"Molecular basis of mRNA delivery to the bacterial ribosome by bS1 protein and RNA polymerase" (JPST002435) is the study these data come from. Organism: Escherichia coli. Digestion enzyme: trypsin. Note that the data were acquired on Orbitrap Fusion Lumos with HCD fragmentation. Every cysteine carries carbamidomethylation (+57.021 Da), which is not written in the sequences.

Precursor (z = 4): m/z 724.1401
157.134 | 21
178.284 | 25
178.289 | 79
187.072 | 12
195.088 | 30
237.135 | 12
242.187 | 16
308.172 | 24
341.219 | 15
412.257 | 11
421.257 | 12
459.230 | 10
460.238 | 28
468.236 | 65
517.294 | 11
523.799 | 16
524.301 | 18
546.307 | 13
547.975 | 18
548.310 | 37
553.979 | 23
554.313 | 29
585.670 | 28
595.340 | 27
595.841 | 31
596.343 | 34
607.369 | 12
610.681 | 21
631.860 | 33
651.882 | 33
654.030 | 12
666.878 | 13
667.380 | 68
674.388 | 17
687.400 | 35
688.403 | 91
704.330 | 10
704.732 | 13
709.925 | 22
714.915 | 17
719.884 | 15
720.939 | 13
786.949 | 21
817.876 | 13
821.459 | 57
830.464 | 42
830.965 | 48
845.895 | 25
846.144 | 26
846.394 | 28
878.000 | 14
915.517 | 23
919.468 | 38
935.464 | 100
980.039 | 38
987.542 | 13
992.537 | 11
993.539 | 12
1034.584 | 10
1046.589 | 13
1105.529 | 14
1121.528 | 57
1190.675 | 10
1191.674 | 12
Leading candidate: GHIINKGEAIGVIAAQSIGEPGTQLTM(+31.99)R
Match probability: 35%
Other possibilities: n/a
Precursor neutral mass: 2892.531 Da
Peak assignments:
935.464	y8
468.236	y8++
821.459	b17-H2O++
1121.528	y10
830.965	b17++ iso1
830.464	b17++
980.039	b20++
687.400	b14++
596.343	b12++ iso2
651.882	b13++
595.841	b12++ iso1
195.088	b2
554.313	b17+++ iso1
595.340	b12++
308.172	b3
915.517	b19++
553.979	b17+++
610.681	b19+++
786.949	b16++
719.884	precursor-NH3++++
341.219	internal-IIN
878.000	b18-H2O++
421.257	b4
517.294	b10++
459.230	y8-H2O++